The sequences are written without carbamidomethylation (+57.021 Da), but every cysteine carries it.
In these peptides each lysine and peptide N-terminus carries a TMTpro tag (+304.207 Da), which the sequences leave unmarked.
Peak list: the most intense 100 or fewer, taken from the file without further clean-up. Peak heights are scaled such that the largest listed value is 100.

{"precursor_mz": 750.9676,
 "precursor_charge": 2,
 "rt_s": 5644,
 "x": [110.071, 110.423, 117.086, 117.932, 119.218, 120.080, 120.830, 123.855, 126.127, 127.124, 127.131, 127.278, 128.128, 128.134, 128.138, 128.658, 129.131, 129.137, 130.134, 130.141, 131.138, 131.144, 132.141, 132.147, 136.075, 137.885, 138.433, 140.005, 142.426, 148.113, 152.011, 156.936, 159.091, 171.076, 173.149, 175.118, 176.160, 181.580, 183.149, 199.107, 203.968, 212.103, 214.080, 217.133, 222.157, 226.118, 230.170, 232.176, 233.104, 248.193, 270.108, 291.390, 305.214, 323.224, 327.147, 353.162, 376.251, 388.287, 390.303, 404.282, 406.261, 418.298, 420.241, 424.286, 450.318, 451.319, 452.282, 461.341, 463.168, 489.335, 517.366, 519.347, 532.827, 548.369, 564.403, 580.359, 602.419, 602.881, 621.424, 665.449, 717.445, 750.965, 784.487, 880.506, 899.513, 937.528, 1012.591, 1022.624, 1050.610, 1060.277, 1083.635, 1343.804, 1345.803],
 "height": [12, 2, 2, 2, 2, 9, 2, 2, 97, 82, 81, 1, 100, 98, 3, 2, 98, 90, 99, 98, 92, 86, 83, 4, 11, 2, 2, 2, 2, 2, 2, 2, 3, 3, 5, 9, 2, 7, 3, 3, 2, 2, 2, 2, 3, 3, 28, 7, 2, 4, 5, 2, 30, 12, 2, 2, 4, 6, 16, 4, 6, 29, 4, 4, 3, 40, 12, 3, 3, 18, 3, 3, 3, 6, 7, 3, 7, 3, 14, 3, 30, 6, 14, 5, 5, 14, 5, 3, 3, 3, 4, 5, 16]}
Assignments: tag reporter = 126.127, tag reporter = 127.124, tag reporter = 127.131, tag reporter = 128.128, tag reporter = 128.134, tag reporter = 128.138, tag reporter = 129.131, tag reporter = 129.137, tag reporter = 130.134, tag reporter = 130.141, tag reporter = 131.138, tag reporter = 131.144, tag reporter = 132.141, tag reporter = 132.147, imm. Y = 136.075, tag ion = 305.214, a1 = 390.303, b1 = 418.298, y1 = 451.319, a2 = 461.341, b2 = 489.335, y2 = 564.403, b3 = 602.419, y3 = 621.424, b4 = 717.445, precursor^2+ = 750.965, y4 = 784.487, b5 = 880.506, y5 = 899.513, b6 = 937.528, y6 = 1012.591, a7 = 1022.624, b7 = 1050.610, y7 = 1083.635
Possible identities:
1. LALDYGIK 0.50
2. LAIDYGIK 0.50
The sequence fits with Ile and with Leu.

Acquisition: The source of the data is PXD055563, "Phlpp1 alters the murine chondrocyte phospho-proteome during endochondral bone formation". Sample: Mus musculus. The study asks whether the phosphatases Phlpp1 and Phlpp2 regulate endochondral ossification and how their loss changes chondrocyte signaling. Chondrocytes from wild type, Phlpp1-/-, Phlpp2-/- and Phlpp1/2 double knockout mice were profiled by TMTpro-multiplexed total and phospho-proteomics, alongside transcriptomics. Recorded for this sample: material: chondrocytes; extract: total protein (unenriched); fraction: 03. The enzyme used for digestion was trypsin. Acquired on Orbitrap Fusion Lumos.